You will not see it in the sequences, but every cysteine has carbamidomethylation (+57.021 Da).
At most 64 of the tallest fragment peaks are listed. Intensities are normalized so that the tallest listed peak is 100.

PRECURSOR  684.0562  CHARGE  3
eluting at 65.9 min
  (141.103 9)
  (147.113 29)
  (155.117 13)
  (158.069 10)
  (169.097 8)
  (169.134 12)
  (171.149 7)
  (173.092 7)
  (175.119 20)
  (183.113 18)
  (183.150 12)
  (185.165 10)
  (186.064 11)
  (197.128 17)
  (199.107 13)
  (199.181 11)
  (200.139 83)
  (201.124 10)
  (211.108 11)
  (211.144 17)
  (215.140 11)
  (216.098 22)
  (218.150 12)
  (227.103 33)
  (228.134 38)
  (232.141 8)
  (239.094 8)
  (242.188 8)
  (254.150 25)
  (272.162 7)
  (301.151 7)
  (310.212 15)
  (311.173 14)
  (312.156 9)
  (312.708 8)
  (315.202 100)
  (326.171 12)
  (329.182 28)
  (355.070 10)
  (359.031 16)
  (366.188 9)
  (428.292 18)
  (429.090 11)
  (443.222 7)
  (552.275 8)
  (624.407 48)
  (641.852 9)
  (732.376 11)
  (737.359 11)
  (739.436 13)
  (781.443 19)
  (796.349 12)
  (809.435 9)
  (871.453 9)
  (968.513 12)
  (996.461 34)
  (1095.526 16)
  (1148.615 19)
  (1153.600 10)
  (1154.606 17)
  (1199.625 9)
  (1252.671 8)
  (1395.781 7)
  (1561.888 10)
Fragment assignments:
147.113,y1 +K
218.150,y2 +A
315.202,y3 +P
624.407,y6 +PVL
312.708,y6^2+
739.436,y7 +D
1154.606,y11
641.852,y12^2+ +K
1395.781,y13 +L
228.134,b2 +NL
329.182,b3 +T
443.222,b4 +N
201.124,y2-17
211.108,b2-17
311.173,b3-18
312.156,b3-17
200.139,a2
141.103,int PA-28
169.097,int PA
169.134,int PV-28
183.150,int LP-28
197.128,int PV
211.144,int LP
215.140,int LT
216.098,int TN
242.188,int LK
301.151,int SNV
310.212,int PVL
Sequences that fit:
1. NLTNIVLKDSNVDPVLPAK (confidence 99%)
Modified residues: none; Chemical formula: C91H156N24O29; Error: -0.1 ppm; Intensity explained: 55%; Backbone bonds with an ion: 11 of 18; Neutral mass: 2049.147 Da; Residues the ladder does not order: N1-L2, I5-V6, D9-V12, P14-L16

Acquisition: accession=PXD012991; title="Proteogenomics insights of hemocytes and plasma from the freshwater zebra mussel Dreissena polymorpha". organism=Dreissena polymorpha. The peptides come from proteins digested with trypsin. Spectrometer: Q Exactive.